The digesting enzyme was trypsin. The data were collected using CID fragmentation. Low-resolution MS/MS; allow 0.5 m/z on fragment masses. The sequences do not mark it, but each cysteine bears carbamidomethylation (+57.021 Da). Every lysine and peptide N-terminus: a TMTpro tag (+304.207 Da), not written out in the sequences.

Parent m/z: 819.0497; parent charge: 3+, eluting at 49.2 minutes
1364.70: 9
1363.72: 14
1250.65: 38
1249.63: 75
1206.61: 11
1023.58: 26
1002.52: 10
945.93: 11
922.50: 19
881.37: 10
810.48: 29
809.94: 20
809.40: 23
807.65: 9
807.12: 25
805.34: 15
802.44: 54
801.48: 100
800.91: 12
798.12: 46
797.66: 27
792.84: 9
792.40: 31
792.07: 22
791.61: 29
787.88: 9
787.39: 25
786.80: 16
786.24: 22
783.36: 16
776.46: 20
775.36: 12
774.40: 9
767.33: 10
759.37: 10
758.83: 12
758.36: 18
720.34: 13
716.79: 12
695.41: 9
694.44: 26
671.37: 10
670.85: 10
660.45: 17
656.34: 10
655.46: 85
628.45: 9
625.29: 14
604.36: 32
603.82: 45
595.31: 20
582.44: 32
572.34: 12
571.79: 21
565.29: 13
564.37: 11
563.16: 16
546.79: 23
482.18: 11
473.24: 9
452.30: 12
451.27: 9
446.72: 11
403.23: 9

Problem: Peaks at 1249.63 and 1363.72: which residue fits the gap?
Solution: The match is asparagine (N): gap 114.09, residue mass 114.04.

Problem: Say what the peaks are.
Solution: 452.30 (y3 +YNR), 565.29 (y4 +I), 694.44 (y5 +E), 809.40 (y6 +D), 922.50 (y7 +L), 1023.58 (y8 +T), 1249.63 (y10 +PE), 625.29 (y10++), 1363.72 (y11 +N), 805.34 (b4), 403.23 (b4++), 446.72 (b5++ +S), 546.79 (b7++ +AE), 1206.61 (b8 +N), 603.82 (b8++), 716.79 (b10++ +PE), 767.33 (b11++ +T), 881.37 (b13++ +LD), 945.93 (b14++ +E), 792.40 (y6-NH3), 787.39 (b4-H2O), 1002.52 (b15++ or y17-H2O++), 695.41 (y5 13C), 1250.65 (y10 13C), 1364.70 (y11 13C)

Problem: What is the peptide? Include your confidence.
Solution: EM[+15.9949]SHSAENPETLDEIYNR - 99%

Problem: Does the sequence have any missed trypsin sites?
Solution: None.

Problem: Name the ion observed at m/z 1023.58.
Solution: Peak m/z 1023.58 -> y8: the last 8 residues (TLDEIYNR), charge 1+.

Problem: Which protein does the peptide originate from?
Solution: Serine-protein kinase ATM (ATM, Q13315), residues 1133 to 1150.

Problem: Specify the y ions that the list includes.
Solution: y3, y4, y5, y6, y7, y8, y10 and y11.